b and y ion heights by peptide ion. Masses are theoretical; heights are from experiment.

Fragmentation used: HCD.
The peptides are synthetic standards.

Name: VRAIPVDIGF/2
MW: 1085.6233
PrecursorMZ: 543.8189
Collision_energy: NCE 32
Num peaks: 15
166.086 54 y1
223.108 56 y2
256.177 2 b2
269.179 11 b5++
318.713 1 b6++
327.214 4 b3
336.192 4 y3
376.227 10 b7++
440.298 33 b4
461.279 1 b9++
636.419 8 b6
647.340 3 y6
751.446 100 b7
864.530 13 b8
921.552 14 b9

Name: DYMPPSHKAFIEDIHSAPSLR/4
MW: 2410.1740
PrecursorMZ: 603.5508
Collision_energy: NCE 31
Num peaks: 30
175.119 10 y1
272.166 2 y5++
279.098 48 b2
288.203 10 y2
384.212 24 y7++
410.138 4 b3
440.754 21 y8++
472.288 14 y4
498.267 6 y9++
543.325 12 y5
562.788 6 y10++
574.309 4 y15+++
603.320 55 y16+++
619.330 5 y11++
630.357 45 y6
635.671 24 y17+++
668.022 100 y18+++
692.865 5 y12++
711.702 14 y19+++
728.383 8 y13++
767.416 15 y7
792.431 7 y14++
860.960 2 y15++
880.500 2 y8
904.476 4 y16++
953.003 11 y17++
995.527 2 y9
1001.529 1 y18++
1124.569 4 y10
1237.654 2 y11

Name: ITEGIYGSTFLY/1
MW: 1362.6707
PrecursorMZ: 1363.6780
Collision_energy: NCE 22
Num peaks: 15
401.203 5 b4
514.287 9 b5
630.313 1 y5
677.350 23 b6
687.335 11 y6
734.372 15 b7
821.404 22 b8
850.398 54 y7
922.452 26 b9
963.482 4 y8
1020.504 10 y9
1069.520 76 b10
1149.546 9 y10
1182.604 100 b11
1250.594 2 y11

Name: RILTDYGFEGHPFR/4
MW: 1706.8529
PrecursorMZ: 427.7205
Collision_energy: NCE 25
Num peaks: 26
175.119 7 y1
210.124 2 y3++
270.192 16 b2
278.653 5 y4++
297.149 4 y7+++
307.164 12 y5++
322.187 3 y2
370.510 7 y9+++
371.685 22 y6++
383.277 35 b3
410.222 5 b7++
419.240 48 y3
445.219 27 y7++
473.730 97 y8++
484.324 11 b4
555.262 27 y9++
556.299 8 y4
599.351 100 b5
612.775 8 y10++
613.320 21 y5
663.299 3 y11++
742.363 17 y6
762.414 4 b6
819.436 4 b7
889.432 1 y7
946.453 4 y8

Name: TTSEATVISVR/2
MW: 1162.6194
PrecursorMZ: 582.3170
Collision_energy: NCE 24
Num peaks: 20
175.119 5 y1
203.103 52 b2
274.187 3 y2
290.135 4 b3
361.219 21 y3
419.177 17 b4
437.753 1 y8++
474.303 31 y4
481.269 13 y9++
490.214 9 b5
531.793 10 y10++
573.372 28 y5
591.262 3 b6
674.420 61 y6
690.330 4 b7
745.457 84 y7
803.415 3 b8
874.499 29 y8
961.531 100 y9
1062.579 2 y10

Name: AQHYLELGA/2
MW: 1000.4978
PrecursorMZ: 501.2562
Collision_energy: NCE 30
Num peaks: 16
147.076 100 y2
200.103 2 b2
260.160 16 y3
307.158 2 b5++
337.162 27 b3
371.680 8 b6++
389.203 1 y4
428.222 3 b7++
456.732 2 b8++
500.225 26 b4
613.309 24 b5
665.350 1 y6
742.352 83 b6
802.409 1 y7
855.436 24 b7
912.457 8 b8

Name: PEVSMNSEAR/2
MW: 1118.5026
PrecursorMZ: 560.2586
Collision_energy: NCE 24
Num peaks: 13
175.119 2 y1
227.103 86 b2
246.156 10 y2
326.171 37 b3
413.203 7 b4
462.231 6 y4
544.244 2 b5
576.274 18 y5
707.314 18 y6
794.346 80 y7
874.361 2 b8
893.415 100 y8
1022.457 27 y9

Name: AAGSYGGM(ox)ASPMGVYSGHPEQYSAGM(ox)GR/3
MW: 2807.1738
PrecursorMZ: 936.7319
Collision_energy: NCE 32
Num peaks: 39
143.081 22 b2
175.119 12 y1
200.103 18 b3
232.140 5 y2
287.135 27 b4
379.169 6 y7++
436.197 13 y4
450.198 5 b5
507.234 11 y5
556.245 11 y10++
564.241 3 b7
594.266 15 y6
624.775 6 y11++
653.286 6 y12++
696.802 9 y13++
711.277 4 b8
757.330 9 y7
778.333 20 y14++
782.314 4 b9
827.868 5 y15++
856.378 29 y16++
885.388 11 y8
921.898 6 y17++
962.404 8 b20++
970.425 100 y18++
1013.941 49 y19++
1014.431 48 y9
1049.459 31 y20++
1111.484 93 y10
1122.977 3 y21++
1151.481 9 b23++
1179.999 14 y23++
1248.543 13 y11
1253.529 4 b14
1261.530 4 y24++
1305.564 14 y12
1392.596 13 y13
1555.659 15 y14
1939.843 4 y18

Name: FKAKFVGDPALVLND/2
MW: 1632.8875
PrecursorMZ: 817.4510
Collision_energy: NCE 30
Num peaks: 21
248.088 64 y2
276.171 12 b2
347.208 7 b3
361.172 39 y3
460.240 13 y4
475.303 13 b4
531.293 51 b10++
587.835 100 b11++
622.371 15 b5
637.369 76 b12++
693.911 15 b13++
721.440 29 b6
741.414 17 y7
750.932 6 b14++
778.461 5 b7
893.488 46 b8
1061.578 32 b10
1174.662 58 b11
1273.730 62 b12
1358.731 4 y13
1386.814 15 b13